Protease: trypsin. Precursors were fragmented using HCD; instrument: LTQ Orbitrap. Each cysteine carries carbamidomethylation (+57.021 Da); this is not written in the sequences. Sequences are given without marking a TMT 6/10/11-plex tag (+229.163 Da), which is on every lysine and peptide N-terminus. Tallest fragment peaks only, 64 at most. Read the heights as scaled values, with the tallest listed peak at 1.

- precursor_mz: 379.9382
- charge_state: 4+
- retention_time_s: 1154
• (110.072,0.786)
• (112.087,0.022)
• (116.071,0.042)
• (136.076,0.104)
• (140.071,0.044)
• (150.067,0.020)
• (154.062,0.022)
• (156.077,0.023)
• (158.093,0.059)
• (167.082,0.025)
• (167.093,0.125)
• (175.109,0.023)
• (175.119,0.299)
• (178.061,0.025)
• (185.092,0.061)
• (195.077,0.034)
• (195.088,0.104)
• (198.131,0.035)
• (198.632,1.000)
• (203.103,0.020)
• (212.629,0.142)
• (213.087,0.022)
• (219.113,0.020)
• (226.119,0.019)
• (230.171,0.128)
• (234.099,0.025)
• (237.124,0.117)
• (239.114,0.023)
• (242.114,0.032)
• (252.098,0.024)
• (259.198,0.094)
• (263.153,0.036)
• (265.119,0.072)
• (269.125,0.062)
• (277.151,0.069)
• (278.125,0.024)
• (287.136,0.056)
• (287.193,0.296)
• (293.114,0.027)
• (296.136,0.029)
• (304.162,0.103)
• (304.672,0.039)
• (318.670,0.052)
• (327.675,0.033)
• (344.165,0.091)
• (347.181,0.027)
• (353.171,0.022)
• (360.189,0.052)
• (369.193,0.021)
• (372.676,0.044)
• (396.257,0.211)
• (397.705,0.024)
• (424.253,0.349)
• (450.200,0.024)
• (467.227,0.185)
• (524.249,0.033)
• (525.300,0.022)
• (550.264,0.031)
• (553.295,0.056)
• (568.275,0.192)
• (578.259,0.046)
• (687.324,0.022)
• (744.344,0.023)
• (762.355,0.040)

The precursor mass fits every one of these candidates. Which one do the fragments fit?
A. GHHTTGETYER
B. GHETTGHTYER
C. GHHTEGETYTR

Answer: B
Ion matches (b and y): 7 for A, 12 for B and 4 for C.

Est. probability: 99%
Fragment matches: y1 175.119 | y2 304.162 | y3 467.227 | y4 568.275 | y5^2 353.171 | y6 762.355 | b1 287.193 | b2 424.253 | b2^2 212.629 | b3 553.295 | b3^2 277.151 | b4^2 327.675 | y1-NH3 158.093 | y2-NH3 287.136 | y3-NH3 450.200 | y4-H2O 550.264 | y5-H2O 687.324 | y5-H2O^2 344.165 | y6-H2O 744.344 | y6-H2O^2 372.676 | b4-H2O^2 318.670 | b5-H2O^2 369.193 | b6-H2O^2 397.705 | a1 259.198 | a2 396.257 | a3 525.300 | GH-CO internal 167.093 | TT-CO internal 175.109 | TT-H2O internal 185.092 | GH internal 195.088 | TT internal 203.103 | TY-CO internal 237.124 | HT internal 239.114 | TY internal 265.119 | TGH-H2O internal 278.125 | YE internal 293.114 | TGH internal 296.136 | immonium H 110.072 | immonium R-NH3 112.087 | immonium Y 136.076 | tag ion 230.171